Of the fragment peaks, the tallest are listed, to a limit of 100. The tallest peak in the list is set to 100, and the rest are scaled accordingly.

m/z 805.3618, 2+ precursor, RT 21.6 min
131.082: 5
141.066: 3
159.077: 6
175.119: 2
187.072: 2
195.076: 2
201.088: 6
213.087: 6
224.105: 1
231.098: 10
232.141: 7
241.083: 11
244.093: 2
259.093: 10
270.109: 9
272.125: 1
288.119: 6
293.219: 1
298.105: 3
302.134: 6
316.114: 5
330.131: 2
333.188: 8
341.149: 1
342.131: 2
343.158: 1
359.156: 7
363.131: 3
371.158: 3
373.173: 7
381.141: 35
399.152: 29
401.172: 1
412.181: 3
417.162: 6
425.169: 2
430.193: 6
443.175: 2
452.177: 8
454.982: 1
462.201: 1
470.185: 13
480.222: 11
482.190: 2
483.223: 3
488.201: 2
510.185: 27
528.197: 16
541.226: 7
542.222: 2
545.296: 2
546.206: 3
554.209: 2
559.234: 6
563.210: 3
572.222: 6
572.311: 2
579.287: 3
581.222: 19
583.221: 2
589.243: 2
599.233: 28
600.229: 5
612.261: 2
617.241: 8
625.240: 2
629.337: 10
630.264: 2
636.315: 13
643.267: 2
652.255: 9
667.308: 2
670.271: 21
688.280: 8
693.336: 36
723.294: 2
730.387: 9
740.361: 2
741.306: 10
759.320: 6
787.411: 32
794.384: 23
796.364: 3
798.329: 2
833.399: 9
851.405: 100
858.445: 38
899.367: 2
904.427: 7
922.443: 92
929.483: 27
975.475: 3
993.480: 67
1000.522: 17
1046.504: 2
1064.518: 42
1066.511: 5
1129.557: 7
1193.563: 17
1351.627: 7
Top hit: EEGTEAAAGTGGVM(ox)TGR (confidence 99%)
Chemical formula: C62H104N20O28S; Precursor error: +2.5 ppm; Bond coverage: 14 of 16; Precursor neutral mass: 1608.709 Da; Order not shown by the fragments: G12-V13
Peaks accounted for: 131.08 int. GT-CO, 141.07 int. GT-H2O, 159.08 int. GT, 175.12 y1, 187.07 int. EG, 201.09 int. EA, 231.10 a2, 232.14 y2, 241.08 b2-H2O, 259.09 b2, 272.13 int. EAA, 288.12 a3, 298.11 b3-H2O, 302.13 int. TEA, 316.11 b3, 333.19 y3, 359.16 int. GTEA, 373.17 int. TEAA, 399.15 b4-H2O, 417.16 b4, 480.22 y4, 528.20 b5-H2O, 546.21 b5, 589.24 a6, 599.23 b6-H2O, 617.24 b6, 629.34 y7-CH4SO, 636.32 y6, 667.31 y15-H2O++, 670.27 b7-H2O, 688.28 b7, 693.34 y7, 730.39 y8-CH4SO, 741.31 b8-H2O, 759.32 b8, 787.41 y9-CH4SO, 794.38 y8, 798.33 b9-H2O, 833.40 y9-H2O, 851.41 y9, 858.45 y10-CH4SO, 904.43 y10-H2O, 922.44 y10, 929.48 y11-CH4SO, 975.48 y11-H2O, 993.48 y11, 1000.52 y12-CH4SO, 1046.50 y12-H2O, 1064.52 y12, 1129.56 y13-CH4SO, 1193.56 y13, 1351.63 y15

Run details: This one is from Homo sapiens. Method used for fragmentation: HCD.